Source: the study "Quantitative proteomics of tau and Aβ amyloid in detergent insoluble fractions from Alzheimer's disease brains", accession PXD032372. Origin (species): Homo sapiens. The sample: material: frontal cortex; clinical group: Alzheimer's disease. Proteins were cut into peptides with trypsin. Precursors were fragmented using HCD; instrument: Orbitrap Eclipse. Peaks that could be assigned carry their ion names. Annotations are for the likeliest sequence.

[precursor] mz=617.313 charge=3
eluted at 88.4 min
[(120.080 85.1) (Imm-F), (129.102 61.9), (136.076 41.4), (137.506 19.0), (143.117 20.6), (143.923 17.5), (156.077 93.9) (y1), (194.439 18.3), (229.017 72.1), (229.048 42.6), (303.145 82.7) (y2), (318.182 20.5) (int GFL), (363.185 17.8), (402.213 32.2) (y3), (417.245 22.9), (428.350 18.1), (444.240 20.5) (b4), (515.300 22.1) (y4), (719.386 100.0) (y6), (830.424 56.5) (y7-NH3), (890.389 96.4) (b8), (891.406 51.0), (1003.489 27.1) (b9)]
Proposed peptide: KLSDQC[Carbamidomethyl]TGLQGFLVFH
Probability: 0.99
PTMs: carbamidomethylation on C6
Chemical formula: C83H128N22O24S
Calculated mass: 1848.9193 Da
Bonds covered: 8 of 15
Protein: Tubulin alpha-4A chain (TUBA4A, P68366)
Position in protein: 124-139
Taxon: Homo sapiens
Measured neutral mass: 1848.917 Da